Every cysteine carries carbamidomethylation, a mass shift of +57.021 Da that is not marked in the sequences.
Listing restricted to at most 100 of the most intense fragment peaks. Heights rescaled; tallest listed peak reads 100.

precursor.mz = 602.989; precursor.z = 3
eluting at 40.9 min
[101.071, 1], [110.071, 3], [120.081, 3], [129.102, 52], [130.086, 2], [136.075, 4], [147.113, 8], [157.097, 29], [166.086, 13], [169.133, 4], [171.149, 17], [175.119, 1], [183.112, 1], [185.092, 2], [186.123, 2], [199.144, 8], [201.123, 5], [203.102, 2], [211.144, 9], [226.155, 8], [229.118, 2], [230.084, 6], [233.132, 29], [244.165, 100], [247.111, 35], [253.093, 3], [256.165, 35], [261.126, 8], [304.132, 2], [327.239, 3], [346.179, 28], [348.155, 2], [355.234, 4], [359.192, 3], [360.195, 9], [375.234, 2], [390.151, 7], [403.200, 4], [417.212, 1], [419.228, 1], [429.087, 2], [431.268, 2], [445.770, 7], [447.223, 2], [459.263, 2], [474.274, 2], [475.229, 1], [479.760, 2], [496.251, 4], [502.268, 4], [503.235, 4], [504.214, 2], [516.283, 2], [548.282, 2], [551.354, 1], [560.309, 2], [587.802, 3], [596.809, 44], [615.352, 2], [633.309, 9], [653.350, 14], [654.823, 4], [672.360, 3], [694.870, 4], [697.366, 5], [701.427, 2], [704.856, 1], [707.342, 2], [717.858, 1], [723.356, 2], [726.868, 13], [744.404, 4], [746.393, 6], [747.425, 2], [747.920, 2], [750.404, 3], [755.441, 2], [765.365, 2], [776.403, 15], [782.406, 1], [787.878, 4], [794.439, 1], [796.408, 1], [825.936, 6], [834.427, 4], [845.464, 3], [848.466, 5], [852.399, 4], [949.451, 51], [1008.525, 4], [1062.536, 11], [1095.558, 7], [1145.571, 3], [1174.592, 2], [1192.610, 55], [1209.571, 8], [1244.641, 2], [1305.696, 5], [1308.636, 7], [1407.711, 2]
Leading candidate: GVVVM[+15.9949]IPSYVLHHDPK
Reliability: very high, 99%
Formula: C83H131N21O22S
Intensity explained: 76%
Backbone bonds with an ion: 14 of 15
Protein match: Cytochrome P450 3A7 (CYP3A7, P24462)
Position in protein: 391-406
Measured neutral mass: 1805.945 Da
Peaks accounted for: y2+ (244.17), y10+ (1192.61), a2+ (129.10), y10++ (596.81), internal-VM[+15.9949] (247.11), b3+ (256.17), internal-M[+15.9949]I-CO (233.13), b2+ (157.10), internal-VVM[+15.9949] (346.18), internal-VV-CO (171.15), y13++ (776.40), y11++ (653.35), y12++ (726.87), internal-VM[+15.9949]I (360.20), internal-IP (211.14), y5+ (633.31), y2-H2O+ (226.16), y1+ (147.11), internal-VV (199.14), internal-M[+15.9949]I (261.13), internal-HHD (390.15), y9+ (1095.56), y6+ (746.39), y14++ (825.94), y11+ (1305.70), internal-PSYVLH (697.37), b4+ (355.23), internal-LHHD (503.24), Imm-Y (136.08), y8+ (1008.53), y4+ (496.25), y12-CH4SO++ (694.87), b5+ (502.27), y13-CH4SO++ (744.40), y3+ (359.19), y10-H2O++ (587.80), internal-HD (253.09), a4+ (327.24), Imm-H (110.07), y7+ (845.46), internal-PSYV (447.22), internal-PSY (348.16), internal-VVM[+15.9949]I (459.26), internal-PSYVL (560.31), internal-PS (185.09), y10-H2O+ (1174.59), b6+ (615.35), a5+ (474.27), y9++ (548.28), y1-NH3+ (130.09), b14++ (782.41), b6-CH4SO+ (551.35), y12-H2O++ (717.86)

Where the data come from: The sample derives from Homo sapiens. Conditions of this sample: clinical group: histologically normal; time: fetal; material: liver; extract: SDS-PAGE gel protein fractionation; method: gel fractionation, LTQ Orbitrap Velos; fraction: 15. Cleavage enzyme: trypsin. Ions fragmented via HCD.